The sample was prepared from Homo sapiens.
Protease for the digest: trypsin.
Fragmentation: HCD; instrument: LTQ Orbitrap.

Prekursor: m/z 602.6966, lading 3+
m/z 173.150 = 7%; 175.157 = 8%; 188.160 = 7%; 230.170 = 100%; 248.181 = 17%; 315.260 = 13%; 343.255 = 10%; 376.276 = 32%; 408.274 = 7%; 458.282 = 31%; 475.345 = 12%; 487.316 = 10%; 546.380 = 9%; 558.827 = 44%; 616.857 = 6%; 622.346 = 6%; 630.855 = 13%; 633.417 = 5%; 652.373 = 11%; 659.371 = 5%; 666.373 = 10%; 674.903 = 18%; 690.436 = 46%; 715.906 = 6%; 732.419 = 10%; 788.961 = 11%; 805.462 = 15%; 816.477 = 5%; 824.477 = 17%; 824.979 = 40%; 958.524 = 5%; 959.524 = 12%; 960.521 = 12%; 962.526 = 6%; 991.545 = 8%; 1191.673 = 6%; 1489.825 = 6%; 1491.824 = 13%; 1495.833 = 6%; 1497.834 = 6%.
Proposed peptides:
* [TMT6plex]-IDK[TMT6plex]WDGSAVK[TMT6plex], 0.99
Molecular formula: C74[13C]12H139N16[15N]3O22
Monoisotopic mass: 1805.0656 Da
Mass error: +1.3 ppm
Bonds covered: 9 of 9
Species: Homo sapiens
Observed mass: 1805.068 Da
Residues whose order the peaks leave open: none
Peaks accounted for:
m/z 173.150 = 7% = unknown; 175.157 = 8% = unknown; 188.160 = 7% = unknown; 230.170 = 100% = intact tag; 248.181 = 17% = unknown; 315.260 = 13% = a1; 343.255 = 10% = b1; 376.276 = 32% = y1; 408.274 = 7% = b3²⁺; 458.282 = 31% = b2; 475.345 = 12% = y2; 487.316 = 10% = unknown; 546.380 = 9% = y3; 558.827 = 44% = b5²⁺; 616.857 = 6% = unknown; 622.346 = 6% = b7-NH3²⁺; 630.855 = 13% = b7²⁺; 633.417 = 5% = y4; 652.373 = 11% = unknown; 659.371 = 5% = int. DK[TMT6plex]W; 666.373 = 10% = b8²⁺; 674.903 = 18% = y8²⁺; 690.436 = 46% = y5; 715.906 = 6% = b9²⁺; 732.419 = 10% = y9²⁺; 788.961 = 11% = unknown; 805.462 = 15% = y6; 816.477 = 5% = unknown; 824.477 = 17% = unknown; 824.979 = 40% = unknown; 958.524 = 5% = unknown; 959.524 = 12% = unknown; 960.521 = 12% = unknown; 962.526 = 6% = unknown; 991.545 = 8% = y7; 1191.673 = 6% = unknown; 1489.825 = 6% = unknown; 1491.824 = 13% = unknown; 1495.833 = 6% = unknown; 1497.834 = 6% = unknown.